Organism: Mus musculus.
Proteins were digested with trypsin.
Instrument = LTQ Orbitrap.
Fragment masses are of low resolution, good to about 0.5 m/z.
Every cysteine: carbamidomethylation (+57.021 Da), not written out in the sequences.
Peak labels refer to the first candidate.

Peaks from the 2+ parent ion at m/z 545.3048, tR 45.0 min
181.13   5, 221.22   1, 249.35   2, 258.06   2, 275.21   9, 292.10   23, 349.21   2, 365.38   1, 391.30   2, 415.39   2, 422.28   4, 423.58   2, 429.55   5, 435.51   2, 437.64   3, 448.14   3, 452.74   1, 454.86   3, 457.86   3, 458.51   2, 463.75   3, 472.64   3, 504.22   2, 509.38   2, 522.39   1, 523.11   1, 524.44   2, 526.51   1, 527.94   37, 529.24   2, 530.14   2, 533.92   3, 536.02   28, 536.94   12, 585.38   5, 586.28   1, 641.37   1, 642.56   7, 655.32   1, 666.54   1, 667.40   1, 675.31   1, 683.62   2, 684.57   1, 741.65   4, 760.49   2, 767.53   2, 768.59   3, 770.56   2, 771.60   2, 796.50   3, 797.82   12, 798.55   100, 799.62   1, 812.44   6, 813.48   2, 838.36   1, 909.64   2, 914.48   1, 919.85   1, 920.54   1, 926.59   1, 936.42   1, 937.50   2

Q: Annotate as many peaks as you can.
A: y7 = 798.55, y4 = 527.94, p-18^2+ = 536.02, b2 = 292.10, b2-17 = 275.21, y5 = 642.56, y6 = 741.65, b4 = 448.14, y8^2+ = 463.75, b8 = 937.50, y7 isotope = 799.62

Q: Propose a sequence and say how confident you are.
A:
1. YQGVNLYVK(+6), 0.99

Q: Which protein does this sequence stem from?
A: Polyadenylate-binding protein 1 (Pabpc1, P29341), residues 291 to 299; the same sequence is also encoded elsewhere (other genes: 1).

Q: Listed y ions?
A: y4, y5, y6, y7 and y8.

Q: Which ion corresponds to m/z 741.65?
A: The identity of the m/z 741.65 peak is y6: the last 6 residues (VNLYVK), charge 1+.

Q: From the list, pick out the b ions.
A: b2, b4 and b8.